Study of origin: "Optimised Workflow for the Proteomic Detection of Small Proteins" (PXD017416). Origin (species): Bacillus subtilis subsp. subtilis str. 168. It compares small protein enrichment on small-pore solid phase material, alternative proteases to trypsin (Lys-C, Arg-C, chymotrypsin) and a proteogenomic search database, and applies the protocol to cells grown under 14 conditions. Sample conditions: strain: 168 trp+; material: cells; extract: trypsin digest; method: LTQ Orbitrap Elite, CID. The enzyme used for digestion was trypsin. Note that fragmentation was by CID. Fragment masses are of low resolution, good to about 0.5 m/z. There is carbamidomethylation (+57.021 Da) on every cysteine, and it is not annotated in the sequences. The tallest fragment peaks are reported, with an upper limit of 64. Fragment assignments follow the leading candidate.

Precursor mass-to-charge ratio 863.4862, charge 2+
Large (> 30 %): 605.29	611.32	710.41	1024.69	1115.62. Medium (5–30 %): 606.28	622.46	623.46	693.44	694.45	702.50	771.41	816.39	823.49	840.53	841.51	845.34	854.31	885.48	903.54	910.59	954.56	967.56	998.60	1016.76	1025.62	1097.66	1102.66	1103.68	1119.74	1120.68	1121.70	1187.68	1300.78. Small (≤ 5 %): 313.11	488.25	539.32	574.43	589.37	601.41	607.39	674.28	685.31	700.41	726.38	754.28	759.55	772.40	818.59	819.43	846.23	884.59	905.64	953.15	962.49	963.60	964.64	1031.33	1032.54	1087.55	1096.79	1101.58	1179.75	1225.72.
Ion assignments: 313.11 b3 | 539.32 b5 | 611.32 y6 | 693.44 y7-NH3 | 702.50 b6 | 710.41 y7 | 759.55 b7 | 816.39 b8 | 823.49 y8 | 885.48 b9-H2O | 903.54 b9 | 910.59 y9 | 967.56 y10 | 998.60 b10-H2O | 1016.76 b10 | 1024.69 y11 | 1025.62 y11 isotope | 1097.66 b11-H2O | 1115.62 b11 | 1187.68 y12 | 1300.78 y13
Ranking:
1) LQAILYGGSIVPANGPR, very strong, 99%
PTMs: none
Precursor error: +0.3 ppm
Explained intensity: 59%
Bond coverage: 9 of 16
Observed mass: 1724.958 Da
Stretches of unproven order: L1-A3, P12-R17